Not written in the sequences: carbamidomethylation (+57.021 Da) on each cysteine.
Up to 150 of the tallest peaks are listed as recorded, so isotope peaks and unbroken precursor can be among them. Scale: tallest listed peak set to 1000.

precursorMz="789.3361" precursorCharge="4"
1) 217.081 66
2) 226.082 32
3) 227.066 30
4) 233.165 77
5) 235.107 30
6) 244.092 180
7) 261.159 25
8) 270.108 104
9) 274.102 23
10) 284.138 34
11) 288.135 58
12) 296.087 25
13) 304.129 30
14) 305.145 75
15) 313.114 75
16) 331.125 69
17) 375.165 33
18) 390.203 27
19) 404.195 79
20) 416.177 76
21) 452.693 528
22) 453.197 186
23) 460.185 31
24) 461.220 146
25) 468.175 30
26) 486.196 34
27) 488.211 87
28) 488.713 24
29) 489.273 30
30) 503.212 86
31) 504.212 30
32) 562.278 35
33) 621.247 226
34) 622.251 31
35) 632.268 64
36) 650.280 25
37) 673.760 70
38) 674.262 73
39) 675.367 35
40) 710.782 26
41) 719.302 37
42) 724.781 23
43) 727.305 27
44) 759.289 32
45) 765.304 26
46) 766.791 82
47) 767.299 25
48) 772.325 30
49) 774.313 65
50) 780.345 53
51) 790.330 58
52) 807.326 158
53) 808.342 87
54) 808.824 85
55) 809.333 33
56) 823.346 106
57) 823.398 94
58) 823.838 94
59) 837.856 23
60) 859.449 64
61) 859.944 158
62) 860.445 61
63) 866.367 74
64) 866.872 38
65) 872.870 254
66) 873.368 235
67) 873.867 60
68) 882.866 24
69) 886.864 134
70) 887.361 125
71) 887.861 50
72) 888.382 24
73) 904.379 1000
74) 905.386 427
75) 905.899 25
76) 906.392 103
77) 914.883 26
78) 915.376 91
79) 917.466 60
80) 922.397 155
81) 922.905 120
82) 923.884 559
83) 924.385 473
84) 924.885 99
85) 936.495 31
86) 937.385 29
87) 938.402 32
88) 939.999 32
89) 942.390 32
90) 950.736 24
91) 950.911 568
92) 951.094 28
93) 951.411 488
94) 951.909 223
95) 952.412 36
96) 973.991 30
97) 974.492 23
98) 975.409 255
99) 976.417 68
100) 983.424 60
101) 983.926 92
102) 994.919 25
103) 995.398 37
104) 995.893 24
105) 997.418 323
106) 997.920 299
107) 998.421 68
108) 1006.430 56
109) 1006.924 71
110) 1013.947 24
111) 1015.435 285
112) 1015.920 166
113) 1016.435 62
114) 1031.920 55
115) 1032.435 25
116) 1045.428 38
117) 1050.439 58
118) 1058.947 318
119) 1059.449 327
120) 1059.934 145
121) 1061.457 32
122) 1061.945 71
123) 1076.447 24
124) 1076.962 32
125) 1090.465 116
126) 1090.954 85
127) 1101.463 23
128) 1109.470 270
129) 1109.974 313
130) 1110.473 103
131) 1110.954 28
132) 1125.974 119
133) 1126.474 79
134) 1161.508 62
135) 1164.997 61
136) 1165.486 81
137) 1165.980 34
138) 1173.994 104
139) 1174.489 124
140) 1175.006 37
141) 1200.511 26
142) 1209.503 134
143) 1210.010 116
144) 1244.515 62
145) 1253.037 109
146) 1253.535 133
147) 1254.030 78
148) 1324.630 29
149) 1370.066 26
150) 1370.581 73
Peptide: ATDQSFSAETSEGVVLADFWAPWCGPCK with a calcium ion in place of two protons (+37.947 Da); the site is not settled, probability 90%
From protein: Thioredoxin (trxA, P14949)
Position in protein: 6-33
Explained peaks:
  904.379 y7
  950.911 y16++
  452.693 y7++
  951.411 y16++ isotope
  905.386 y7 isotope
  1059.449 y18++ isotope
  1058.947 y18++
  1109.974 y19++ isotope
  1015.435 y17++
  1109.470 y19++
  975.409 y8
  872.870 y14++
  873.368 y14++ isotope
  621.247 y5
  951.909 y16++ 2nd isotope
  453.197 y7++ isotope
  244.092 internal DQ
  807.326 y6
  922.397 y15++
  461.220 y4
  1209.503 y21++
  1253.535 y22++ isotope
  1174.489 y20++ isotope
  922.905 y15++ isotope
  1210.010 y21++ isotope
  1253.037 y22++
  823.346 y13++
  1173.994 y20++
  270.108 b3-H2O
  906.392 y7 2nd isotope
  1110.473 y19++ 2nd isotope
  808.342 b8
  488.211 y8++
  503.212 b5
  766.791 y12++
  404.195 y3
  1254.030 y22++ 2nd isotope
  416.177 b4
  313.114 internal DQS-H2O
  1006.924 y17-H2O++ isotope
  331.125 internal DQS
  976.417 y8 isotope
  217.081 internal TD
  632.268 b6-H2O
  1244.515 y22-NH3++
  1161.508 y9
  1164.997 y20-H2O++
  873.867 y14++ 2nd isotope
  1050.439 y18-NH3++
  1006.430 y17-H2O++
  719.302 b7-H2O
  952.412 y16++ 3rd isotope
  284.138 internal PW
  942.390 y16-NH3++
  622.251 y5 isotope
  235.107 internal SF
  504.212 b5 isotope
  937.385 b9
  1200.511 y21-H2O++
  1370.066 y24++
  650.280 b6
  767.299 y12++ isotope
  488.713 y8++ isotope
  274.102 internal SEG

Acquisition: Species in the dataset: Escherichia coli and Bacillus subtilis subsp. subtilis 6051-HGW. Recorded for this sample: strain: ATCC 6051; material: cells; medium: Bacillus minimal medium with glucose; treatment: glucose-2-13C labeling; dose: 0% 13C2 glucose (natural abundance). The proteins underwent trypsin digestion. Run on Q Exactive Plus, fragmented with HCD.